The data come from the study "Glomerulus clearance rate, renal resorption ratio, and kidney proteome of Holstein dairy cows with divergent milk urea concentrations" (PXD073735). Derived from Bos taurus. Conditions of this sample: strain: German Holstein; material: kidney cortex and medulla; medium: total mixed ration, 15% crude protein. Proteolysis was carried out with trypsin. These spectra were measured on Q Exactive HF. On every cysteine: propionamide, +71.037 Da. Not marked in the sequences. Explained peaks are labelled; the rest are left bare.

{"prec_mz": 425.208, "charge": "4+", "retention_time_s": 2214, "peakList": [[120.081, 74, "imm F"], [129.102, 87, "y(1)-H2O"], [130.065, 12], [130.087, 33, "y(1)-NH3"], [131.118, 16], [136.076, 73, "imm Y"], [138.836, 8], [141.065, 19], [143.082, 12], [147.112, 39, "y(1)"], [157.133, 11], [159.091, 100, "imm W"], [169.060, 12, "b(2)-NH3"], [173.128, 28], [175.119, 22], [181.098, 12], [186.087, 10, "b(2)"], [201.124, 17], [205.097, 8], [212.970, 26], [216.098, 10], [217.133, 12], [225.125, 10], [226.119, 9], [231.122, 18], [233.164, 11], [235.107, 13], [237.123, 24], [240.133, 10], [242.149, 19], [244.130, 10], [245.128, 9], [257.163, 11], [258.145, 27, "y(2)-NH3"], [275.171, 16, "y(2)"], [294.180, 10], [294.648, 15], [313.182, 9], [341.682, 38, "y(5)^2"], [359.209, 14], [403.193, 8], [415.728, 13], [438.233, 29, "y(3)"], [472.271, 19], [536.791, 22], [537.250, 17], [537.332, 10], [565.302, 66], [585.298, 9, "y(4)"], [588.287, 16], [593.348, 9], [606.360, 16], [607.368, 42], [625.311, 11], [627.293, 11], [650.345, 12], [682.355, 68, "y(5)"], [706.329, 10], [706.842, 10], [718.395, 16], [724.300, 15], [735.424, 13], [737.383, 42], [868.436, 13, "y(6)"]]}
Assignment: ANTYDKHWPFYQK
Posterior probability: 0.99
Other candidates: -
Modifications: none | Chemical formula: C81H108N20O21 | Calculated monoisotopic mass: 1696.7998 Da | Matched intensity: 44% | Bond coverage: 7 of 12 | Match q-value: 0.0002 | Neutral mass: 1696.803 Da | Order not fixed by the main ion series: A1-N2, T3-H7